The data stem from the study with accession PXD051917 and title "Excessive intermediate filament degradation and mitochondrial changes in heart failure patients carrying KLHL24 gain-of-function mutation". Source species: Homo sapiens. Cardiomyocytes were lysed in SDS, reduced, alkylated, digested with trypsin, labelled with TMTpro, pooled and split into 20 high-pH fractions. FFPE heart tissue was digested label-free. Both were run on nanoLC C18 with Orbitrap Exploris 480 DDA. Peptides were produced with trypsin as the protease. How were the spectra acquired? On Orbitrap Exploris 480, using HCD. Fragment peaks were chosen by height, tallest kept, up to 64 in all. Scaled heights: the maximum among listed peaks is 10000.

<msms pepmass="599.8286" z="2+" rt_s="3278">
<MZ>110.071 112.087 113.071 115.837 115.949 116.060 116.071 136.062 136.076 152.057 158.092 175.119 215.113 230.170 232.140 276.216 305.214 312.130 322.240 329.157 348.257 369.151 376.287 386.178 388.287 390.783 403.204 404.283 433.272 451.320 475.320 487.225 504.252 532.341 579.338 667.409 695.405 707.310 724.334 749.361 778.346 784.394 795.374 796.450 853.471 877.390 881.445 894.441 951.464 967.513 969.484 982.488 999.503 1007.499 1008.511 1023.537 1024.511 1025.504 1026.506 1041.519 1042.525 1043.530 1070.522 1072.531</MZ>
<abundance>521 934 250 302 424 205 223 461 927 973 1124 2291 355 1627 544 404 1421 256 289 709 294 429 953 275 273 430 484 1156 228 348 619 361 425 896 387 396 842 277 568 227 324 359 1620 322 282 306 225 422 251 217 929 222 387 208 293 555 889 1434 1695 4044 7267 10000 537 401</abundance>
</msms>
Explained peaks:
m/z 175.119: y1
m/z 795.374: y8
m/z 305.214: intact tag
m/z 404.283: b1
m/z 158.092: y1-NH3
m/z 376.287: a1
m/z 112.087: immonium R-NH3
m/z 136.076: immonium Y
m/z 532.341: b3
m/z 695.405: b4
m/z 329.157: y3-NH3
m/z 475.320: b2
m/z 724.334: y7
m/z 232.140: y2
m/z 403.204: y4
m/z 504.252: y5
m/z 667.409: a4
m/z 487.225: y5-NH3
m/z 215.113: y2-NH3
m/z 778.346: y8-NH3
m/z 796.450: b5
m/z 853.471: b6
m/z 707.310: y7-NH3
m/z 386.178: y4-NH3
m/z 967.513: b7
Plausible peptides:
  [TMTpro]-VAGYTGNGR 0.99
Modifications: a TMTpro tag on the N-terminus | Intensity explained: 32% | Backbone bonds with an ion: 8 of 8 | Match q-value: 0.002 | Protein match: Nidogen-1 (NID1, P14543) | Protein's organism: Homo sapiens | Neutral mass: 1197.643 Da | Cleavage: one end was not made by the enzyme